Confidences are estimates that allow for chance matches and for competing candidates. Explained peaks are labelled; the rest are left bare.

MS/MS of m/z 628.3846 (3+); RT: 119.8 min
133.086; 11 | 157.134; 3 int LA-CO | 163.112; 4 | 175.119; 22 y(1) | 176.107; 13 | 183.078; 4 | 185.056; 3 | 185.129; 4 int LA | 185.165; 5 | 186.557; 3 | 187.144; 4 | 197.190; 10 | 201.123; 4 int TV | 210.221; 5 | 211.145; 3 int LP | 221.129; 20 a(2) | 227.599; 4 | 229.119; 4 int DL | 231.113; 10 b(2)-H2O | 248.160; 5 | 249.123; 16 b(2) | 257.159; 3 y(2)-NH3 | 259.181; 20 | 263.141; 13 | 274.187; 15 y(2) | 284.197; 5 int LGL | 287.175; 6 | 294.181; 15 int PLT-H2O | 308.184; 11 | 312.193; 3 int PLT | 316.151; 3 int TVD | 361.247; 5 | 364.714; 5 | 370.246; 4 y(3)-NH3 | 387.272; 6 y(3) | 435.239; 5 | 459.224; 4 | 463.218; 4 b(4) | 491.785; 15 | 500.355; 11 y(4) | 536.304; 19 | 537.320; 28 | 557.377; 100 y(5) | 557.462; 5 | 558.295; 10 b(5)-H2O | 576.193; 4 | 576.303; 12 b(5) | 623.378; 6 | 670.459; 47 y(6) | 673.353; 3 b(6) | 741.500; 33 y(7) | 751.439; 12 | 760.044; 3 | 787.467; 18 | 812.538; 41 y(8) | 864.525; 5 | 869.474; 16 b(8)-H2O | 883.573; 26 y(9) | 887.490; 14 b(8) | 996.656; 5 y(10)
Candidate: FTVDLPLTLAAALGLLVR
How sure: 99%
Mods: none
Elemental formula: C89H151N21O23
Mass error: +1.5 ppm
Share of listed intensity explained: 65%
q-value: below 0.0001
Measured neutral mass: 1882.132 Da
Residues whose order the peaks leave open: F1-T2, V3-D4, L7-T8

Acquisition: This sample is of Myxococcus xanthus DK 1622 origin. Sample details: strain: DK1622 derivative. Cleavage enzyme: trypsin. The instrument in this experiment was Q Exactive.